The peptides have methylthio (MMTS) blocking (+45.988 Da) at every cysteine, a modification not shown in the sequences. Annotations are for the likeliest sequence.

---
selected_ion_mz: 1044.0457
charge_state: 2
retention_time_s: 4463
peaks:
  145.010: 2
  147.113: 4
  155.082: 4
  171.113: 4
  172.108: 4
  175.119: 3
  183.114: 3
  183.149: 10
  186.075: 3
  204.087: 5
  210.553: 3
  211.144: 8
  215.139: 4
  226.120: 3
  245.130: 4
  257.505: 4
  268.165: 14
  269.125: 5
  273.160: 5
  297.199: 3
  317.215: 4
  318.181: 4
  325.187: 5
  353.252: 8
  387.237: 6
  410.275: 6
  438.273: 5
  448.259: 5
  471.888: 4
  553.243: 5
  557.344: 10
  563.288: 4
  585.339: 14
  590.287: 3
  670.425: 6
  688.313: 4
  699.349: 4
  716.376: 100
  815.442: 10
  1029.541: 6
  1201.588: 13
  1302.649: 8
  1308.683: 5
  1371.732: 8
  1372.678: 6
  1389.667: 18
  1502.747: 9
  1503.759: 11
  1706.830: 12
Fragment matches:
147.113  y1 +K
317.215  y3 +GL
448.259  y4 +M
716.376  y7 +PGN
815.442  y8 +V
1029.541  y10 +DV
1201.588  y12 +GD
1389.667  y14 +ST
1502.747  y15 +L
1706.830  y17 +GF
171.113  b2 +LG
268.165  b3 +P
438.273  b5 +LG
585.339  b6 +F
699.349  y7-NH3
410.275  a5
557.344  a6
155.082  int. GP
183.149  int. PL-CO
211.144  int. PL
269.125  int. PGN
318.181  int. LGF
325.187  int. GPLG
1503.759  y15 M+1
What it could be:
  LGPLGFLSTGDDVVPGNMGLK (prob. 99%)
Modified residues: none
Precursor mass error: -0.0 ppm
Matched intensity: 72%
Bonds covered: 13 of 20
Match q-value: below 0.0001
Order taken from the database: L1-G2, S8-T9, G10-D11, D12-V13, P15-N17, G19-L20

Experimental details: In terms of species, the sample is from Diaphorina citri. Digest: trypsin. Recorded on Q Exactive.